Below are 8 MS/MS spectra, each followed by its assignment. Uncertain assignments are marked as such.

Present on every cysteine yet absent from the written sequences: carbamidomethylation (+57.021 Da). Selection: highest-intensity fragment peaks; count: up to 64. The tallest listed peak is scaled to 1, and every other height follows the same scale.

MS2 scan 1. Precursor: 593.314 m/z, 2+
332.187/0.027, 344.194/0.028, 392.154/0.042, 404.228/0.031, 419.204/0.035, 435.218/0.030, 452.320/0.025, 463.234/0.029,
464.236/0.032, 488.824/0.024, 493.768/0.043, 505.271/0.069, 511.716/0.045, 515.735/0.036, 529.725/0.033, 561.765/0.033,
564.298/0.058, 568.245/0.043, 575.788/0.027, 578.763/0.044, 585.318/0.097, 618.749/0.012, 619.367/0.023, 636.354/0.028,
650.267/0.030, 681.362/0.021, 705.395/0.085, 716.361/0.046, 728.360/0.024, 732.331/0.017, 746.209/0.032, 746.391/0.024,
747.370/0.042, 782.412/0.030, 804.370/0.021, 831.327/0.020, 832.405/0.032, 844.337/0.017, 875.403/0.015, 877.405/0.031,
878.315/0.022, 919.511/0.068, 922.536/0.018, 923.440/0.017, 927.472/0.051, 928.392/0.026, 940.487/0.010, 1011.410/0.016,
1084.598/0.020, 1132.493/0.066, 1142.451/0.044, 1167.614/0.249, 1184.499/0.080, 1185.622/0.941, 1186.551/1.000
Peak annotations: 404.228 is y4, 505.271 is y5 +T, 705.395 is y7 +SL, 919.511 is y8 +K[hydroxyisobutyryl], 681.362 is b5, 782.412 is b6 +T, 940.487 is b8 +GT, 344.194 is y7-18^2+, 463.234 is b3-18, 923.440 is b8-17
Top hit: EHK[hydroxyisobutyryl]SLTGTAR
Certainty: 0.40

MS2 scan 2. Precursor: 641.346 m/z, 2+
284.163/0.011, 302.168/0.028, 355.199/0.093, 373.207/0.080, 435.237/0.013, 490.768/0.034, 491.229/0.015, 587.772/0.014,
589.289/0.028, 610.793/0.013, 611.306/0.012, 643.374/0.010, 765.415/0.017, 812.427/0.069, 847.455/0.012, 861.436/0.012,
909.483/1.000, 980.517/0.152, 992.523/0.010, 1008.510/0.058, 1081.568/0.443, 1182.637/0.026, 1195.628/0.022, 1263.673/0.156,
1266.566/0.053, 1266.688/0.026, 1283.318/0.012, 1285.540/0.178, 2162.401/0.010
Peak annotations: 435.237 is y3 +YPR, 812.427 is y5 +YK[hydroxyisobutyryl], 909.483 is y6 +P, 980.517 is y7 +A, 490.768 is y7^2+, 1081.568 is y8 +T, 302.168 is b3 +TVT, 373.207 is b4 +A, 847.455 is b7 +PYK[hydroxyisobutyryl], 284.163 is b3-18, 355.199 is b4-18
Top hit: TVTAPYK[hydroxyisobutyryl]YPR
Certainty: 0.90
Organism: Mus musculus

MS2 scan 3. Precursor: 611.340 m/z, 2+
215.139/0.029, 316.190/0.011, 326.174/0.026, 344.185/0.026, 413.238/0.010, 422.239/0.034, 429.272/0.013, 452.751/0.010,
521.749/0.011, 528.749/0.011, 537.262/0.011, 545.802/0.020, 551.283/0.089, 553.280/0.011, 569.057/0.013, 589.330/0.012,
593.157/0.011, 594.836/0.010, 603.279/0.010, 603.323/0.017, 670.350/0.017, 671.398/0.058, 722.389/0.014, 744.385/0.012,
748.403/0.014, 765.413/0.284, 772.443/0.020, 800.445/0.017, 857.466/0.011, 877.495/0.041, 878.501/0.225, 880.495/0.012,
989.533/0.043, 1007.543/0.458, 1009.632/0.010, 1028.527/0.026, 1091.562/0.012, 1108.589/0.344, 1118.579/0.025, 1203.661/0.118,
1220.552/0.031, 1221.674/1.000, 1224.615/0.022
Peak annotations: 422.239 is y4, 551.283 is y5 +E, 765.413 is y6 +K[hydroxyisobutyryl], 878.501 is y7 +I, 1007.543 is y8 +E, 1108.589 is y9 +T, 215.139 is b2 +IT, 344.185 is b3 +E, 671.398 is b5 +IK[hydroxyisobutyryl], 800.445 is b6 +E, 857.466 is b7 +G, 989.533 is y8-18, 1091.562 is y9-17, 545.802 is y9-18^2+, 326.174 is b3-18, 316.190 is a3, 772.443 is a6, 1221.674 is p
Top hit: ITEIK[hydroxyisobutyryl]EGAFK
Certainty: 0.90
Organism: Mus musculus

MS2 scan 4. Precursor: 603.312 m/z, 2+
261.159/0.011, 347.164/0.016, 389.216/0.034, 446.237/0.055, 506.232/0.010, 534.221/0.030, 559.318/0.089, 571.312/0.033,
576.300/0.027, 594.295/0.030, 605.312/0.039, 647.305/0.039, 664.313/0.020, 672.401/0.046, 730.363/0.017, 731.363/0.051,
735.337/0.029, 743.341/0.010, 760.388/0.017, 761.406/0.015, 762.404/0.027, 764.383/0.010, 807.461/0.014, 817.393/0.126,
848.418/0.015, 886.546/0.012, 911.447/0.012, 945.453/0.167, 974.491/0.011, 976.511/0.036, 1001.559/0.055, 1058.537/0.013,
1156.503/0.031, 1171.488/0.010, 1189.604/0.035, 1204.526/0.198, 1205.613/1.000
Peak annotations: 347.164 is y3 +DGR, 446.237 is y4 +V, 559.318 is y5 +I, 672.401 is y6 +L, 1001.559 is y8 +DK[hydroxyisobutyryl], 534.221 is b4, 647.305 is b5 +L, 760.388 is b6 +I, 974.491 is b8 +VD, 571.312 is p-64^2+, 1205.613 is p
Top hit: GM[Oxidation]DK[hydroxyisobutyryl]LIVDGR
Certainty: 0.90
Organism: Mus musculus

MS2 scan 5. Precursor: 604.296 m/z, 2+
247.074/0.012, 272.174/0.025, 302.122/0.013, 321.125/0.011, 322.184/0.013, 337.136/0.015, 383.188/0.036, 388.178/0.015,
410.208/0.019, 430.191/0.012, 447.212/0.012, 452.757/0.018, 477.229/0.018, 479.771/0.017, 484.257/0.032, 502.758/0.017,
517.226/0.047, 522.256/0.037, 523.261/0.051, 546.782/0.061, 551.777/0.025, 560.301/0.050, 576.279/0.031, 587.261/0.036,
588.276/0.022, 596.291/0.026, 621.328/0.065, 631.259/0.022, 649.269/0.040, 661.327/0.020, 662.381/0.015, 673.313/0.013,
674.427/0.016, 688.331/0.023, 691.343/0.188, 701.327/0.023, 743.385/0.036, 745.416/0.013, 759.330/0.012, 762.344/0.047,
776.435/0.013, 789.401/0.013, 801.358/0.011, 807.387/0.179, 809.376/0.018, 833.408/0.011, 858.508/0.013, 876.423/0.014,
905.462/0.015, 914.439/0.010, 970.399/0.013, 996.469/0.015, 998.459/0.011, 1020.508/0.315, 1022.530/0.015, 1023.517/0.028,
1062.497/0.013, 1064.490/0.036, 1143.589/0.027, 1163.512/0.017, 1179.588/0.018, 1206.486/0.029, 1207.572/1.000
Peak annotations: 522.256 is y4, 621.328 is y5 +V, 807.387 is y7 +DA, 546.782 is y9^2+ +AK[hydroxyisobutyryl], 587.261 is b5, 801.358 is b7 +VD, 914.439 is b8 +L, 743.385 is y7-64, 502.758 is y8-17^2+, 383.188 is b3-18
Top hit: DAK[hydroxyisobutyryl]DAVDLM[Oxidation]K
Certainty: 0.40

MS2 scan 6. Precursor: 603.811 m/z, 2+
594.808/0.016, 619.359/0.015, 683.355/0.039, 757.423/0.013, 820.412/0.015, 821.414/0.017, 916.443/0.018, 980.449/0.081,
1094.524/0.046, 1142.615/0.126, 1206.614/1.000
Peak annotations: 683.355 is y4, 820.412 is y5 +H, 980.449 is y6 +C, 619.359 is y4-64, 916.443 is y6-64, 594.808 is p-18^2+, 1206.614 is p
Top hit: ILCHK[hydroxyisobutyryl]FM[Oxidation]R
Certainty: 0.35

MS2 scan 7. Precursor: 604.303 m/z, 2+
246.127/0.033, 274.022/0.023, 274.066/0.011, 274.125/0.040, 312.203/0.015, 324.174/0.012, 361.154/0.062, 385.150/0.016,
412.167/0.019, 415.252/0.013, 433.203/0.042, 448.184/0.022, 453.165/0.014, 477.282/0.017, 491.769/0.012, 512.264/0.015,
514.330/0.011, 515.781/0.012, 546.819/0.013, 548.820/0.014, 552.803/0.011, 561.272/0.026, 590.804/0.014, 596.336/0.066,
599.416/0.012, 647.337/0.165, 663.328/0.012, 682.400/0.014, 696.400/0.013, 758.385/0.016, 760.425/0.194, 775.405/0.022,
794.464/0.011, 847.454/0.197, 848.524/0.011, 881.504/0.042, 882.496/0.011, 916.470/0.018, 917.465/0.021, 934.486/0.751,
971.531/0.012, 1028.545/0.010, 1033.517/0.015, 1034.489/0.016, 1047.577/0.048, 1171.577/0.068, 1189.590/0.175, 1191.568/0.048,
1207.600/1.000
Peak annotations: 433.203 is y3 +EER, 647.337 is y4 +K[hydroxyisobutyryl], 324.174 is y4^2+, 760.425 is y5 +L, 847.454 is y6 +S, 934.486 is y7 +S, 1047.577 is y8 +L, 274.125 is b2 +CL, 361.154 is b3 +S, 448.184 is b4 +S, 561.272 is b5 +L, 775.405 is b6 +K[hydroxyisobutyryl], 916.470 is y7-18, 917.465 is y7-17, 515.781 is y8-17^2+, 758.385 is b6-17, 246.127 is a2, 1207.600 is p
Top hit: CLSSLK[hydroxyisobutyryl]EER
Certainty: 0.90
Organism: Mus musculus

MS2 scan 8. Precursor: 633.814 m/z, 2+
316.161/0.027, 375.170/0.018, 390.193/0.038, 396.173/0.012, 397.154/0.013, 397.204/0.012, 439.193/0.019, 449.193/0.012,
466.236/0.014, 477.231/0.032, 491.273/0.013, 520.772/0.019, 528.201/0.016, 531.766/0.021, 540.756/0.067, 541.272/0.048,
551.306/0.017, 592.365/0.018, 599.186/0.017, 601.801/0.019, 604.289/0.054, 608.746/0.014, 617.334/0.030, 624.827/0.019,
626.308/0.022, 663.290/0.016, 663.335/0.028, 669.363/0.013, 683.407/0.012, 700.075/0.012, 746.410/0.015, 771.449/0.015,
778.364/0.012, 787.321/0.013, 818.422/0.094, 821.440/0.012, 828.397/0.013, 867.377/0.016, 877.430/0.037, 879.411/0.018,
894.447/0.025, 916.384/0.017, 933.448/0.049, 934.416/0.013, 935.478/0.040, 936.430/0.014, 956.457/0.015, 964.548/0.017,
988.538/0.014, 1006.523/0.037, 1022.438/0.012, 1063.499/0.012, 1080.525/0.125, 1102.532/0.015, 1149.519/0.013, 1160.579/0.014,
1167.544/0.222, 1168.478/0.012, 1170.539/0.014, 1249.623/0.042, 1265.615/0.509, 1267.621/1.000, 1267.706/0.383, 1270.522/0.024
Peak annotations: 390.193 is y3 +NEK, 604.289 is y5 +DV, 818.422 is y6 +K[hydroxyisobutyryl], 933.448 is y7 +D, 1080.525 is y8 +F, 540.756 is y8^2+, 1167.544 is y9 +S, 663.335 is b5, 778.364 is b6 +D, 877.430 is b7 +V, 1063.499 is y8-17, 531.766 is y8-18^2+, 1149.519 is y9-18, 316.161 is b3-18, 477.231 is internal FDK[hydroxyisobutyryl]
Top hit: VSFDK[hydroxyisobutyryl]DVNEK
Certainty: 0.90
Organism: Mus musculus

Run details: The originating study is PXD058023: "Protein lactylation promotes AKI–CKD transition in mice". Sample species: Mus musculus. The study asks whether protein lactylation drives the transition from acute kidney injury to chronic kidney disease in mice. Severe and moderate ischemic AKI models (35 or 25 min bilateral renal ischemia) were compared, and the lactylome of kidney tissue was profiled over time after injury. Protein cleavage by trypsin. Measured on timsTOF Pro. These are deconvoluted peaks, so an ion of higher charge, the precursor included, can appear at its 1+ m/z.